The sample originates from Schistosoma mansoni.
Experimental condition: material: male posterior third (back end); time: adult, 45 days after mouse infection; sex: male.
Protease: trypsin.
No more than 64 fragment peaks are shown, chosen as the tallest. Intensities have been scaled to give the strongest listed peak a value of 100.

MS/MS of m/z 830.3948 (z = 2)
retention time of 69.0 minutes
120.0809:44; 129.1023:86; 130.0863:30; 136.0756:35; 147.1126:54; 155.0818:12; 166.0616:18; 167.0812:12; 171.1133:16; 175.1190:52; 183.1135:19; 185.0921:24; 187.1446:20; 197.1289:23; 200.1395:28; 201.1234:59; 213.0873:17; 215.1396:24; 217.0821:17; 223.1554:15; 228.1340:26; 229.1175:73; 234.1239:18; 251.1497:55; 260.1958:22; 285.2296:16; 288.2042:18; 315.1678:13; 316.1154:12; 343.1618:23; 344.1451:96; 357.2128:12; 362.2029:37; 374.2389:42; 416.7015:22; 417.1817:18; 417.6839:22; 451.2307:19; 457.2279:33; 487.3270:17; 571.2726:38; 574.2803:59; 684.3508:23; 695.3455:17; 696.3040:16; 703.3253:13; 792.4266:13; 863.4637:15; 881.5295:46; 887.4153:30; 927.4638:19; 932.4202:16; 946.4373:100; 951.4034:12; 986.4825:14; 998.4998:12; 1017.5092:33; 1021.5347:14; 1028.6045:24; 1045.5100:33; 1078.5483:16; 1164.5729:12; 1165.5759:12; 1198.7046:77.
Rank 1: LTTDSGSAATAFM[Oxidation]SGVK
Confidence in the match: 90%
Monoisotopic mass: 1658.7822 Da
Matched intensity: 21%
Bond coverage: 4 of 16
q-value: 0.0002
Identified fragments:
120.0809:44 (F immonium); 129.1023:86 (y(1)-H2O); 130.0863:30 (y(1)-NH3); 136.0756:35 (n/a); 147.1126:54 (y(1)); 155.0818:12 (n/a); 166.0616:18 (n/a); 167.0812:12 (n/a); 171.1133:16 (n/a); 175.1190:52 (n/a); 183.1135:19 (n/a); 185.0921:24 (n/a); 187.1446:20 (a(2)); 197.1289:23 (b(2)-H2O); 200.1395:28 (n/a); 201.1234:59 (n/a); 213.0873:17 (n/a); 215.1396:24 (b(2)); 217.0821:17 (n/a); 223.1554:15 (n/a); 228.1340:26 (n/a); 229.1175:73 (n/a); 234.1239:18 (n/a); 251.1497:55 (n/a); 260.1958:22 (n/a); 285.2296:16 (n/a); 288.2042:18 (n/a); 315.1678:13 (n/a); 316.1154:12 (n/a); 343.1618:23 (n/a); 344.1451:96 (n/a); 357.2128:12 (n/a); 362.2029:37 (n/a); 374.2389:42 (n/a); 416.7015:22 (n/a); 417.1817:18 (n/a); 417.6839:22 (n/a); 451.2307:19 (n/a); 457.2279:33 (n/a); 487.3270:17 (n/a); 571.2726:38 (n/a); 574.2803:59 (n/a); 684.3508:23 (n/a); 695.3455:17 (n/a); 696.3040:16 (n/a); 703.3253:13 (n/a); 792.4266:13 (y(8)-CH4SO); 863.4637:15 (y(9)-CH4SO); 881.5295:46 (n/a); 887.4153:30 (b(10)-H2O); 927.4638:19 (y(9)); 932.4202:16 (n/a); 946.4373:100 (n/a); 951.4034:12 (n/a); 986.4825:14 (n/a); 998.4998:12 (y(10)); 1017.5092:33 (n/a); 1021.5347:14 (y(11)-CH4SO); 1028.6045:24 (n/a); 1045.5100:33 (n/a); 1078.5483:16 (y(12)-CH4SO); 1164.5729:12 (n/a); 1165.5759:12 (n/a); 1198.7046:77 (n/a).